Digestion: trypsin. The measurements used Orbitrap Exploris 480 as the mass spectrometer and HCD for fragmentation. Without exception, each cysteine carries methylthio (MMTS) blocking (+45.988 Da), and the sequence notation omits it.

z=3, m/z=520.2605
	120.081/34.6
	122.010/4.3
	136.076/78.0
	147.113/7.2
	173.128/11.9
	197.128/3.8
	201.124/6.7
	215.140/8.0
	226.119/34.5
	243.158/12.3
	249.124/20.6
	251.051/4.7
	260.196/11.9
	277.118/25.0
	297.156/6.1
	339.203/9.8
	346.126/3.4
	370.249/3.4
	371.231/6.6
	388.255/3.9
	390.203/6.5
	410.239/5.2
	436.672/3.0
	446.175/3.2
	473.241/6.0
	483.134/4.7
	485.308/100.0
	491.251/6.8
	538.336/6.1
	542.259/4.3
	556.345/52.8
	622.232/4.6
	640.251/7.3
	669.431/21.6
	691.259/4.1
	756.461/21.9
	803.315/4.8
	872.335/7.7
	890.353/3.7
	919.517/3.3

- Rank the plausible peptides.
  FELTCYSLAPQIK, 99%

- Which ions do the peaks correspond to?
  147.113 y1, 260.196 y2, 388.255 y3, 485.308 y4, 243.158 y4++, 556.345 y5, 669.431 y6, 756.461 y7, 919.517 y8, 277.118 b2, 390.203 b3, 491.251 b4, 640.251 b5, 803.315 b6, 890.353 b7, 371.231 y3-NH3, 473.241 b4-H2O, 622.232 b5-H2O, 872.335 b7-H2O, 249.124 a2, 173.128 internal SL-CO, 197.128 internal LT-H2O, 201.124 internal SL, 215.140 internal LT, 226.119 internal PQ, 251.051 internal TC, 297.156 internal APQ, 339.203 internal PQI, 410.239 internal LAPQ, 120.081 imm(F), 136.076 imm(Y)

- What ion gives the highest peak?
  Assignment for m/z 485.308: y4, i.e. the last 4 residues (PQIK), charge 1+.